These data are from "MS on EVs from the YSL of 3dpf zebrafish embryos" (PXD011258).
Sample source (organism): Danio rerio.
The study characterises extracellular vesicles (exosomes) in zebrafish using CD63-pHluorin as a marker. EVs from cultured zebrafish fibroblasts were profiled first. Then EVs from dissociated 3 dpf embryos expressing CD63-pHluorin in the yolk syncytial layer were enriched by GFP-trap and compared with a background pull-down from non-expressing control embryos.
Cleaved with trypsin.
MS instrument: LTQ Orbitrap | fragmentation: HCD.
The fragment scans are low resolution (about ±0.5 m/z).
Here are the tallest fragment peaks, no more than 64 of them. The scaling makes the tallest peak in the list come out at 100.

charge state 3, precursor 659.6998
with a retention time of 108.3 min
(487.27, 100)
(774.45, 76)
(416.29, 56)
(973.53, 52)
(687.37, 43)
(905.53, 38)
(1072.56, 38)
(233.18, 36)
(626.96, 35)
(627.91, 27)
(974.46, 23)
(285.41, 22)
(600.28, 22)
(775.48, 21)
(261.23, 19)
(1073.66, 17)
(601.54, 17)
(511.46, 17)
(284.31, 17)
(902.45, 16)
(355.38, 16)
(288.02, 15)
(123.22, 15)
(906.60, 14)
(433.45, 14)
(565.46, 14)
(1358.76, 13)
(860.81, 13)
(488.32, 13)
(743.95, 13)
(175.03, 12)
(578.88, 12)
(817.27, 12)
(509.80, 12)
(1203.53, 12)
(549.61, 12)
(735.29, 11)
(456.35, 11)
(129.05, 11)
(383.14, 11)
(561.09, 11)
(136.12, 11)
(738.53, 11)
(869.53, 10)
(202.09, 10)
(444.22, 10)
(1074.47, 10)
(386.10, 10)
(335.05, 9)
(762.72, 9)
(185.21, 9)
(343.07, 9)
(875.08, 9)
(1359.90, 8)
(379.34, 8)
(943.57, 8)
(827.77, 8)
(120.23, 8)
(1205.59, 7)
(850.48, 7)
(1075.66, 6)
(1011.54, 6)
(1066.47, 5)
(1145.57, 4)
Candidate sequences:
1) LFETKPSVAVMSSLAGALR, probability 0.99
Modified residues: none
Calculated monoisotopic mass: 1976.0765 Da
Precursor mass error: +0.5 ppm
Share of listed intensity explained: 59%
Cleavages seen: 12 of 18
Species: Danio rerio
Neutral mass: 1976.078 Da
Peptide ends: one end was not made by the enzyme
Residues whose order the peaks leave open: L1-F2, E3-T4, P6-V8, G16-L18
Peak labels: y1 +R = 175.03, y4 +GAL = 416.29, y5 +A = 487.27, y6 +L = 600.28, y7 +S = 687.37, y8 +S = 774.45, y9 +M = 905.53, y14 = 1358.76, y15++ +K = 743.95, b2 +LF = 261.23, b8 = 902.45, b9 +A = 973.53, b10 +V = 1072.56, b11 +M = 1203.53, y9-H2O++ = 444.22, y12-H2O++ = 578.88, a2 = 233.18, immonium F = 120.23, y5 iso1 = 488.32, y8 iso1 = 775.48, y9 iso1 = 906.60, b9 iso1 = 974.46, b10 iso1 = 1073.66, y14 iso1 = 1359.90